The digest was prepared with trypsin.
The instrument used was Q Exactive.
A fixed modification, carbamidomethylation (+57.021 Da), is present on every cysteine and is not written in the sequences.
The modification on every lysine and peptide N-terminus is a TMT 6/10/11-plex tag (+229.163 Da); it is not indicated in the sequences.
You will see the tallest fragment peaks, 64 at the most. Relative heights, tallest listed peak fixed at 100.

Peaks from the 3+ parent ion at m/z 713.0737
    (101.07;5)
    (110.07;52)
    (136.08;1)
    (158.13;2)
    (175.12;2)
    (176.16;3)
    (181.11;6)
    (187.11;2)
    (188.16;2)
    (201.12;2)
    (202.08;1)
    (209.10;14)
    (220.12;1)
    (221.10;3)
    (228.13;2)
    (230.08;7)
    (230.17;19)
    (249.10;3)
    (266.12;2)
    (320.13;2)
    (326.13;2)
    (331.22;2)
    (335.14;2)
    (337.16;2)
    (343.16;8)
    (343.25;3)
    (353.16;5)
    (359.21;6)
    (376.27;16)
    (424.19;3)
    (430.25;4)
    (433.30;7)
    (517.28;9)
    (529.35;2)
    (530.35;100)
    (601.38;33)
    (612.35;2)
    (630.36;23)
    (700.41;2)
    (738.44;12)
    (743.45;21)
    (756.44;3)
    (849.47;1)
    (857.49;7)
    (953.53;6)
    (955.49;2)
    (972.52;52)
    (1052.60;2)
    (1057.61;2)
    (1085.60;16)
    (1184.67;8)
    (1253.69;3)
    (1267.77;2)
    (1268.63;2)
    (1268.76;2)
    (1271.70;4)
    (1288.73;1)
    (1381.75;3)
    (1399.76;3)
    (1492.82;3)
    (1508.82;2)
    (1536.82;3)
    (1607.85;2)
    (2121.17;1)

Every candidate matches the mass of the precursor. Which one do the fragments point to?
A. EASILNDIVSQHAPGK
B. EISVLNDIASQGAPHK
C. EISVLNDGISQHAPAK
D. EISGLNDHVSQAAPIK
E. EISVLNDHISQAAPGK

Option A.

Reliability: very high
Identified fragments: 376.27 [y1+] | 433.30 [y2+] | 530.35 [y3+] | 601.38 [y4+] | 738.44 [y5+] | 953.53 [y7+] | 1052.60 [y8+] | 359.21 [b1+] | 430.25 [b2+] | 517.28 [b3+] | 630.36 [b4+] | 743.45 [b5+] | 857.49 [b6+] | 972.52 [b7+] | 1085.60 [b8+] | 1184.67 [b9+] | 1271.70 [b10+] | 1399.76 [b11+] | 1536.82 [b12+] | 1607.85 [b13+] | 849.47 [y6-NH3+] | 612.35 [b4-H2O+] | 955.49 [b7-NH3+] | 1253.69 [b10-H2O+] | 1381.75 [b11-H2O+] | 331.22 [a1+] | 1057.61 [a8+] | 1508.82 [a12+] | 181.11 [internal HA-CO] | 187.11 [internal VS] | 201.12 [internal SI] | 202.08 [internal ND-CO] | 209.10 [internal HA] | 228.13 [internal LN] | 230.08 [internal ND] | 266.12 [internal QH] | 335.14 [internal SQH-H2O] | 337.16 [internal QHA] | 343.16 [internal LND] | 353.16 [internal SQH] | 424.19 [internal SQHA] | 101.07 [immonium Q] | 110.07 [immonium H] | 230.17 [intact tag]